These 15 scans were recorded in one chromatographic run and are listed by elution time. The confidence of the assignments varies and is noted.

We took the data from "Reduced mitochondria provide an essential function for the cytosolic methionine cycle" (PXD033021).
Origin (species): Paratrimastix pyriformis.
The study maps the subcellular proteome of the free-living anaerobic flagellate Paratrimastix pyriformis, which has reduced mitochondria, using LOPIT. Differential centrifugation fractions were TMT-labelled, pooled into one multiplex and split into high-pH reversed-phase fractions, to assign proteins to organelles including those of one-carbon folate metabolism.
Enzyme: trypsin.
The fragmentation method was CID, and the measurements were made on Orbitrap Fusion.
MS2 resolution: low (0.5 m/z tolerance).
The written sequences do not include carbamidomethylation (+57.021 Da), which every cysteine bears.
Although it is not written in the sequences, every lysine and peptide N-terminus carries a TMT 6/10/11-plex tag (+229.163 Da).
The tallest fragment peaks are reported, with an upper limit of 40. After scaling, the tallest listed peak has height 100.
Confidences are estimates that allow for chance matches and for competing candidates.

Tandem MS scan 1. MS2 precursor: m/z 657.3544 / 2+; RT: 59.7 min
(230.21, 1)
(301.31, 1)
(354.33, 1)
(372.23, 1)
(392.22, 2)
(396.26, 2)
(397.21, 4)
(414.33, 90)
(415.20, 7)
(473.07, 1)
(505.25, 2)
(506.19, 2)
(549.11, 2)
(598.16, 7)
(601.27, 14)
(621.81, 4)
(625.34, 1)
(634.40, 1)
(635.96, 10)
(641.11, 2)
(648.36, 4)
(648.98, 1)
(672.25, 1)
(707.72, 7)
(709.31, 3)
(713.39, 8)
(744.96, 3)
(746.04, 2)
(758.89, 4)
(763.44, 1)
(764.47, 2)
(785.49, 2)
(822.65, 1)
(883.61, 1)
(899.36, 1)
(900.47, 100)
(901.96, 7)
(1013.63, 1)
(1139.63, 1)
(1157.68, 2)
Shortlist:
  AANDALDPAAR, very high, 99%
Formula: C52[13C]4H93N16[15N]O19
Calculated mass: 1312.6938 Da
Observed mass: 1312.694 Da
Order not shown by the fragments: A1-D4, A5-L6, P8-A10
Annotation: 414.33 y4, 713.39 y7, 601.27 b4, 785.49 b6, 900.47 b7, 1139.63 b10, 397.21 y4-17, 648.36 p-18^2+, 415.20 y4 isotope

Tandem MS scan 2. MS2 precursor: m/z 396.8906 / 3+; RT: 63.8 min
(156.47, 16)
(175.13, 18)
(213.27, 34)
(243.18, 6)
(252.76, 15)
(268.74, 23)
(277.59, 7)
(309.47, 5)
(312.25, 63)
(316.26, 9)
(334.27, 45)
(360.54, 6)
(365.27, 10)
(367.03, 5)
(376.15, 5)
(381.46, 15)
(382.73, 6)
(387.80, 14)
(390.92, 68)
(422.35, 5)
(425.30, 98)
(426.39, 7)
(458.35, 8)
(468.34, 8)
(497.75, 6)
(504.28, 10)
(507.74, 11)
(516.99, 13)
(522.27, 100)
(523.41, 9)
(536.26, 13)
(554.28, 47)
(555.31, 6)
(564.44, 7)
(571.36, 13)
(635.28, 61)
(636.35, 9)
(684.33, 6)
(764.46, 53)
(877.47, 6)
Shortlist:
  YELELHR, very high, 99%
Formula: C51[13C]4H86N13[15N]O15
Calculated mass: 1187.6502 Da
Observed mass: 1187.650 Da
Order not shown by the fragments: Y1-E2
Annotation: 175.13 y1, 312.25 y2, 425.30 y3, 213.27 y3^2+, 554.28 y4, 277.59 y4^2+, 334.27 y5^2+, 522.27 b2, 635.28 b3, 764.46 b4, 382.73 b4^2+, 877.47 b5, 507.74 b6^2+, 536.26 y4-18, 268.74 y4-18^2+, 504.28 b2-18, 365.27 a1, 390.92 p-18^3+, 426.39 y3 isotope, 523.41 b2 isotope, 555.31 y4 isotope, 636.35 b3 isotope

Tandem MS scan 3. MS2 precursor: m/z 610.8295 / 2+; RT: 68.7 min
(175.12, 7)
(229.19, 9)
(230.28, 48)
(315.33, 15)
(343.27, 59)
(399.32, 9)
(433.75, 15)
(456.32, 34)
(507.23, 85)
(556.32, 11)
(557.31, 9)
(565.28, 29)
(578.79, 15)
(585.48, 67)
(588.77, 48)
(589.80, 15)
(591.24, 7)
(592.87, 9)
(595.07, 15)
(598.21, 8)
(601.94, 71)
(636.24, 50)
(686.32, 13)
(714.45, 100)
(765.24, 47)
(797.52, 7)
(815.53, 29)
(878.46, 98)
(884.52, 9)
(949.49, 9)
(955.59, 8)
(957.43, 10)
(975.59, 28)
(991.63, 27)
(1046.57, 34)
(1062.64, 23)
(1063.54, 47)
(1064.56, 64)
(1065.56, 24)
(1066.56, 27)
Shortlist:
  LLEETCAR, very high, 99%
Formula: C48[13C]4H90N13[15N]O17S
Calculated mass: 1219.6434 Da
Observed mass: 1219.644 Da
Order not shown by the fragments: none
Annotation: 175.12 y1, 507.23 y4, 636.24 y5, 765.24 y6, 878.46 y7, 343.27 b1, 456.32 b2, 585.48 b3, 714.45 b4, 815.53 b5, 975.59 b6, 1046.57 b7, 229.19 y2-17, 797.52 b5-18, 957.43 b6-18, 315.33 a1, 601.94 p-18^2+

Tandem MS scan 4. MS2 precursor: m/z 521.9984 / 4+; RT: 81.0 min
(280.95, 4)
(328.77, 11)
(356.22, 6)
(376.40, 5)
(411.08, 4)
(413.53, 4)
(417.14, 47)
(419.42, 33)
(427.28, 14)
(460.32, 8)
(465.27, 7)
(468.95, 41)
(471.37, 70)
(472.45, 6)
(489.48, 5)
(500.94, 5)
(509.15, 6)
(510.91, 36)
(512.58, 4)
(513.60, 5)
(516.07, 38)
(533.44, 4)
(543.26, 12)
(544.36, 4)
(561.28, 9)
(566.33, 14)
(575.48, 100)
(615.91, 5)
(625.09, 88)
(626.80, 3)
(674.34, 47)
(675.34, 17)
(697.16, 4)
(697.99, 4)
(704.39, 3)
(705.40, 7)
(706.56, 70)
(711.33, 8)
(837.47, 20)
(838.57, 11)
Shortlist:
  FPSLYVETCAHEEHH, high, 90%
Formula: C90[13C]4H134N23[15N]O28S
Calculated mass: 2083.9625 Da
Observed mass: 2083.964 Da
Order not shown by the fragments: F1-S3, C9-H15
Annotation: 460.32 y7^2+, 510.91 y8^2+, 575.48 y9^2+, 625.09 y10^2+, 417.14 y10^3+, 706.56 y11^2+, 471.37 y11^3+, 561.28 b3, 674.34 b4, 837.47 b5, 566.33 y9-18^2+, 543.26 b3-18, 544.36 b3-18 isotope, 675.34 b4 isotope, 838.57 b5 isotope

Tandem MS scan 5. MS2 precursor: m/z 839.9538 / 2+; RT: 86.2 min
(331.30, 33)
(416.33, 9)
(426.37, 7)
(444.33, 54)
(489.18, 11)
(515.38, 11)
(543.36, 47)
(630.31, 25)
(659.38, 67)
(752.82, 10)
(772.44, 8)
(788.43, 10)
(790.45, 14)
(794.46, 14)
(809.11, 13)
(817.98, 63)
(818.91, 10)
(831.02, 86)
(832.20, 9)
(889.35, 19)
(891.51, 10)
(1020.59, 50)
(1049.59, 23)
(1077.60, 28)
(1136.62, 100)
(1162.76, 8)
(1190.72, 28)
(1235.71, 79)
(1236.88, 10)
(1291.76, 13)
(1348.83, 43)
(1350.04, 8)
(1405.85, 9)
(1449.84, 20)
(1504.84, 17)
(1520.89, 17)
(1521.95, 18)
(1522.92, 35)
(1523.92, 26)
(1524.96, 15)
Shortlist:
  TIVSCTEGITNVR, very high, 99%
Formula: C67[13C]4H124N19[15N]O24S
Calculated mass: 1677.8923 Da
Observed mass: 1677.893 Da
Order not shown by the fragments: none
Annotation: 489.18 y4, 659.38 y6, 788.43 y7, 1049.59 y9, 1136.62 y10, 1235.71 y11, 1348.83 y12, 331.30 b1, 444.33 b2, 543.36 b3, 790.45 b5, 891.51 b6, 1020.59 b7, 1077.60 b8, 1190.72 b9, 1291.76 b10, 1405.85 b11, 1504.84 b12, 426.37 b2-18, 772.44 b5-18, 416.33 a2, 515.38 a3, 1162.76 a9, 831.02 p-18^2+, 1236.88 y11 isotope

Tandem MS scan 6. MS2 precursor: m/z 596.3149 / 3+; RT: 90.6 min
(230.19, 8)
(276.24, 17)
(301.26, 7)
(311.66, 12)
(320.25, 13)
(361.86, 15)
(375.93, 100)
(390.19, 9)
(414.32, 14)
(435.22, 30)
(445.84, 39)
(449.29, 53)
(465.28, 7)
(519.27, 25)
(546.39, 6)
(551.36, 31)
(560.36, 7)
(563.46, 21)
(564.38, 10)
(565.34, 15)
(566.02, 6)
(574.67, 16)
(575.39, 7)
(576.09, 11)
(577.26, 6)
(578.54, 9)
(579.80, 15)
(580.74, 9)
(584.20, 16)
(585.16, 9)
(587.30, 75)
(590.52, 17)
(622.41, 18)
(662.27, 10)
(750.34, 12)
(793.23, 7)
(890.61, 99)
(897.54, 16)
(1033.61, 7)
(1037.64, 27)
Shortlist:
  ALHAQFPMCEVVR, very high, 99%
Formula: C76[13C]4H128N21[15N]O20S2
Calculated mass: 1785.9221 Da
Observed mass: 1785.923 Da
Order not shown by the fragments: P7-M8, C9-R13
Annotation: 662.27 y5, 890.61 y7, 445.84 y7^2+, 1037.64 y8, 519.27 y8^2+, 301.26 b1, 414.32 b2, 551.36 b3, 276.24 b3^2+, 622.41 b4, 311.66 b4^2+, 750.34 b5, 375.93 b5^2+, 897.54 b6, 449.29 b6^2+, 563.46 b8^2+, 590.52 p-18^3+

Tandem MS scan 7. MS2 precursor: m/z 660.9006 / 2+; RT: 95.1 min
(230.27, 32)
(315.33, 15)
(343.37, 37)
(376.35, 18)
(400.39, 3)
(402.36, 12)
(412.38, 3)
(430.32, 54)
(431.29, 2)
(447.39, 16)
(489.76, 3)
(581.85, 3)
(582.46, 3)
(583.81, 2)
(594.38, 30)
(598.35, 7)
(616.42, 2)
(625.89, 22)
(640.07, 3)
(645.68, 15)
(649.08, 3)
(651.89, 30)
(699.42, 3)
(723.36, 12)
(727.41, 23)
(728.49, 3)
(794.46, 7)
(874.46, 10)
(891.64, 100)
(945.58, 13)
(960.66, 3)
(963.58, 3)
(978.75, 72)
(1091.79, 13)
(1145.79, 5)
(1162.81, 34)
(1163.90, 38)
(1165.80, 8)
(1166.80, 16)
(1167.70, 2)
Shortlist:
  LSPAEFAK, very high, 99%
Formula: C56[13C]8H103N11[15N]2O16
Calculated mass: 1319.7855 Da
Observed mass: 1319.787 Da
Order not shown by the fragments: none
Annotation: 376.35 y1, 447.39 y2, 594.38 y3, 723.36 y4, 794.46 y5, 891.64 y6, 978.75 y7, 489.76 y7^2+, 343.37 b1, 430.32 b2, 598.35 b4, 727.41 b5, 874.46 b6, 945.58 b7, 960.66 y7-18, 412.38 b2-18, 315.33 a1, 402.36 a2, 699.42 a5, 651.89 p-18^2+, 431.29 b2 isotope, 728.49 b5 isotope

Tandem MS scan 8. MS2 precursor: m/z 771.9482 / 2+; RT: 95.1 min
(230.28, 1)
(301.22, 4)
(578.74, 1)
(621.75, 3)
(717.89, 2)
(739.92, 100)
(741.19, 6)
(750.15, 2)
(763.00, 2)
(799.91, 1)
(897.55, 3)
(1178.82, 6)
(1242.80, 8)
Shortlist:
  APM[Oxidation]TPLTQAVLR, low, 60%
  other, low, 40%
Observed mass: 1541.882 Da
Annotation: 897.55 y8, 1242.80 y11, 621.75 y11^2+, 301.22 b1, 763.00 p-18^2+

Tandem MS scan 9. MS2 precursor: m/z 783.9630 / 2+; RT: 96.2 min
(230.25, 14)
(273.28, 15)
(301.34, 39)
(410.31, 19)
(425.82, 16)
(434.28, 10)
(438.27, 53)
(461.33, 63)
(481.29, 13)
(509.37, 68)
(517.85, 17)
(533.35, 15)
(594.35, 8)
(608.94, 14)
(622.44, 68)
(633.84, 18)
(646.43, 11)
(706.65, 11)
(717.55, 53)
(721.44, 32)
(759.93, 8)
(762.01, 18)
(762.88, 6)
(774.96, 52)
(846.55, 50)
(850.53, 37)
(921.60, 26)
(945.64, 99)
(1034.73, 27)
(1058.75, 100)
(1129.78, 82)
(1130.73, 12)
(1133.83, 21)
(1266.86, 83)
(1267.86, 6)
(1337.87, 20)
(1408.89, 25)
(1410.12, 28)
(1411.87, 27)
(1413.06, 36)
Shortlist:
  AHAIVEAIVTASR, very high, 99%
Formula: C66[13C]4H120N19[15N]O20
Calculated mass: 1565.9092 Da
Observed mass: 1565.911 Da
Order not shown by the fragments: T10-R13
Annotation: 434.28 y4, 533.35 y5, 646.43 y6, 717.55 y7, 846.55 y8, 945.64 y9, 1058.75 y10, 1129.78 y11, 1266.86 y12, 633.84 y12^2+, 301.34 b1, 438.27 b2, 509.37 b3, 622.44 b4, 721.44 b5, 850.53 b6, 425.82 b6^2+, 921.60 b7, 461.33 b7^2+, 1034.73 b8, 517.85 b8^2+, 1133.83 b9, 273.28 a1, 410.31 a2, 481.29 a3, 774.96 p-18^2+, 1130.73 y11 isotope, 1267.86 y12 isotope

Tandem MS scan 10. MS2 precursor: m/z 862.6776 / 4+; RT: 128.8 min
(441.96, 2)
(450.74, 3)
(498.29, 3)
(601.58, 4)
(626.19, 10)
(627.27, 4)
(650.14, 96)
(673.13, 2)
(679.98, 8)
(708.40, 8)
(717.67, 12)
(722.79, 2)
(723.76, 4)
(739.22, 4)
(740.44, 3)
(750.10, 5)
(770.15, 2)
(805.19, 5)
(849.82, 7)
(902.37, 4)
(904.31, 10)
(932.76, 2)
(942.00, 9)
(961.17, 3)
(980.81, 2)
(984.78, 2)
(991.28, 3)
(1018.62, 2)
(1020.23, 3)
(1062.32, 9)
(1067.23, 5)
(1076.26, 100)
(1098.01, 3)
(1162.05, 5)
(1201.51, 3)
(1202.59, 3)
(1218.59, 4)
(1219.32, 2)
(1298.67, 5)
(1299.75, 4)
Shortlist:
  LQVDNTLLEAYEHSHGLPPSDYLGAYCR, high, 90%
Formula: C150[13C]4H232N39[15N]O48S
Calculated mass: 3446.6768 Da
Observed mass: 3446.681 Da
Order not shown by the fragments: L1-A10, Y11-G16, P19-D21, G24-A25, Y26-R28
Annotation: 498.29 y3, 626.19 y5, 739.22 y6, 902.37 y7, 1201.51 y10, 650.14 y11^2+, 708.40 y18^3+, 679.98 b16^3+, 717.67 b17^3+, 627.27 y5 isotope

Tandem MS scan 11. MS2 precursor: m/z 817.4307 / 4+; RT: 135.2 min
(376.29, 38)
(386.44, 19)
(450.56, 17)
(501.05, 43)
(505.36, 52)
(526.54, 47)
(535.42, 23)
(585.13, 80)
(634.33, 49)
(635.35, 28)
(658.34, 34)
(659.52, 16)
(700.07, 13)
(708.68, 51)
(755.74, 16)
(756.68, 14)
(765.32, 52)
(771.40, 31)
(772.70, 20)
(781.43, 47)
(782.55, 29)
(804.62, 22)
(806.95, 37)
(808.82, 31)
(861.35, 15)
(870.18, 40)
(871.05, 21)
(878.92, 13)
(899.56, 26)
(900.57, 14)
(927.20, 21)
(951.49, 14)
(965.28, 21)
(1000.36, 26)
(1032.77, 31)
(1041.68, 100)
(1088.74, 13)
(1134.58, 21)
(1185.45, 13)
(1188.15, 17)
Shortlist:
  ATGAQIQTSVNDITPSALGTCGLFEEK, high, 90%
Formula: C135[13C]8H234N34[15N]2O48S
Calculated mass: 3265.6906 Da
Observed mass: 3265.694 Da
Order not shown by the fragments: A1-Q5, T8-I13, T14-C21, G22-L23
Annotation: 376.29 y1, 505.36 y2, 634.33 y3, 781.43 y4, 951.49 y6, 870.18 y14^2+, 658.34 b5, 771.40 b6, 386.44 b6^2+, 899.56 b7, 765.32 b13^2+, 659.52 b5 isotope, 782.55 y4 isotope, 900.57 b7 isotope

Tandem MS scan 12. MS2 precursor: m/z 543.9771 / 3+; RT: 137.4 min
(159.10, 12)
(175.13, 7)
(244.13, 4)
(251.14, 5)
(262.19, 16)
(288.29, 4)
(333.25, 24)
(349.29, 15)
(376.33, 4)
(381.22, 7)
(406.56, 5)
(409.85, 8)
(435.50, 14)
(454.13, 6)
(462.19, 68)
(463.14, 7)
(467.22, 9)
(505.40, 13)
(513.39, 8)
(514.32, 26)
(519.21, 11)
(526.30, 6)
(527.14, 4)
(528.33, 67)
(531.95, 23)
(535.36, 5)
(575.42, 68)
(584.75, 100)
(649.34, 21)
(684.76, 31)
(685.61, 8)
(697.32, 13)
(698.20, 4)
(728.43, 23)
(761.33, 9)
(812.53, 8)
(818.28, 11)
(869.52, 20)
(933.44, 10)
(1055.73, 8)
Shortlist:
  AIVAIDGWLEASR, very high, 99%
Formula: C71[13C]4H121N18[15N]O21
Calculated mass: 1628.9089 Da
Observed mass: 1628.909 Da
Order not shown by the fragments: A1-V3, A4-I5
Annotation: 175.13 y1, 262.19 y2, 333.25 y3, 462.19 y4, 575.42 y5, 288.29 y5^2+, 761.33 y6, 381.22 y6^2+, 818.28 y7, 409.85 y7^2+, 933.44 y8, 467.22 y8^2+, 513.39 b3, 697.32 b5, 349.29 b5^2+, 812.53 b6, 869.52 b7, 435.50 b7^2+, 1055.73 b8, 528.33 b8^2+, 584.75 b9^2+, 649.34 b10^2+, 684.76 b11^2+, 728.43 b12^2+, 244.13 y2-18, 159.10 immonium W, 463.14 y4 isotope, 698.20 b5 isotope

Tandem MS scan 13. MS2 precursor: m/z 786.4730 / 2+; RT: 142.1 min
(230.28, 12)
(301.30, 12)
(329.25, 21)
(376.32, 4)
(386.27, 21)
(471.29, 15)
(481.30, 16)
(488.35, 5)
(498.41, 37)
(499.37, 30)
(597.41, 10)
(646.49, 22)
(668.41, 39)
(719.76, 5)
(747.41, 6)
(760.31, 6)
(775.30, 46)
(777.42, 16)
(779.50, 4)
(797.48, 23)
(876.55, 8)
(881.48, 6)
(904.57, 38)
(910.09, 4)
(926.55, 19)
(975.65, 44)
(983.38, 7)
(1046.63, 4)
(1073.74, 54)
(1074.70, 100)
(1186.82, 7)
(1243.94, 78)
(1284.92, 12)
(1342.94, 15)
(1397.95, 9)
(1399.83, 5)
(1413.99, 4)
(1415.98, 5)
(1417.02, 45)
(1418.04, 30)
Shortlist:
  VGIFEEAVPILR, very high, 99%
Formula: C71[13C]4H123N16[15N]O19
Calculated mass: 1570.9286 Da
Observed mass: 1570.931 Da
Order not shown by the fragments: P9-I10
Annotation: 498.41 y4, 597.41 y5, 668.41 y6, 797.48 y7, 926.55 y8, 1073.74 y9, 1186.82 y10, 1243.94 y11, 329.25 b1, 386.27 b2, 646.49 b4, 775.30 b5, 904.57 b6, 975.65 b7, 1074.70 b8, 1284.92 b10, 1397.95 b11, 779.50 y7-18, 301.30 a1, 471.29 a3, 747.41 a5, 876.55 a6, 1046.63 a8, 481.30 b3-18 or y4-17, 777.42 p-18^2+

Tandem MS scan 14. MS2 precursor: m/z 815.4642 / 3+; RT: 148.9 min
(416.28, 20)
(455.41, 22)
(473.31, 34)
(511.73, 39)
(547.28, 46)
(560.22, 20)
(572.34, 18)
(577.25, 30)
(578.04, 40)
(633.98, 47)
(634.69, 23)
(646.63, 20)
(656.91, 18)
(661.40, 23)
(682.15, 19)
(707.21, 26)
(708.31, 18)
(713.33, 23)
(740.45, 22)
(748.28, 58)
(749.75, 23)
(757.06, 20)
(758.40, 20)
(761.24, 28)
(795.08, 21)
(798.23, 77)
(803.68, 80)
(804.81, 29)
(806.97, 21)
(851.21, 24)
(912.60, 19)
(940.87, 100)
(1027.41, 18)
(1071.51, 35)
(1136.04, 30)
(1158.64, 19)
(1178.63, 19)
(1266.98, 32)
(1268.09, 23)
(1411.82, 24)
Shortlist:
  GVAVVGQSLLIGTSDGTLMQLR, low, 60%
  other, low, 40%
Observed mass: 2443.371 Da
Annotation: 416.28 y3, 547.28 y4, 761.24 y6, 1178.63 y11, 646.63 y12^2+, 1266.98 b11, 633.98 b11^2+, 713.33 b13^2+, 1136.04 b21^2+, 940.87 b18-18^2+, 1268.09 b11 isotope

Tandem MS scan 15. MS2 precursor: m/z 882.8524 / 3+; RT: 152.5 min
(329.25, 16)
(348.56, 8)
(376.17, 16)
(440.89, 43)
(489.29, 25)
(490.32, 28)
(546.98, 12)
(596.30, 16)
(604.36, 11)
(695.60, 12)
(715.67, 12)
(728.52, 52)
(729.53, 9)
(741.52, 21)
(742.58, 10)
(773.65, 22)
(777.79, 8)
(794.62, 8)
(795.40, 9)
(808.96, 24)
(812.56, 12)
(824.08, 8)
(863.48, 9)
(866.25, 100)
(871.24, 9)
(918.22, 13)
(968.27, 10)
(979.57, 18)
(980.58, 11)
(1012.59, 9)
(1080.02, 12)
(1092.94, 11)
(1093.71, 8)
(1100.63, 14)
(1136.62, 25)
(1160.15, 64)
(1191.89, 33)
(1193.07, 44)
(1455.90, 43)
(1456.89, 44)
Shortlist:
  VPGLVQGVLVPAFQEAAHDIK, very high, 99%
Formula: C117[13C]8H202N28[15N]2O32
Calculated mass: 2645.5311 Da
Observed mass: 2645.535 Da
Order not shown by the fragments: P2-V5, Q6-G7, P11-Q14, E15-A16
Annotation: 376.17 y1, 489.29 y2, 604.36 y3, 741.52 y4, 812.56 y5, 1012.59 y7, 1455.90 y11, 728.52 y11^2+, 777.79 y12^2+, 1160.15 y20^2+, 773.65 y20^3+, 329.25 b1, 695.60 b5, 348.56 b5^2+, 440.89 b7^2+, 979.57 b8, 1092.94 b9, 546.98 b9^2+, 1191.89 b10, 918.22 b16^2+, 1080.02 b19^2+, 1136.62 b20^2+, 794.62 y5-18, 863.48 b7-17, 808.96 b14-18^2+, 596.30 b4 or b10^2+, 742.58 y4 isotope, 980.58 b8 isotope, 1456.89 y11 isotope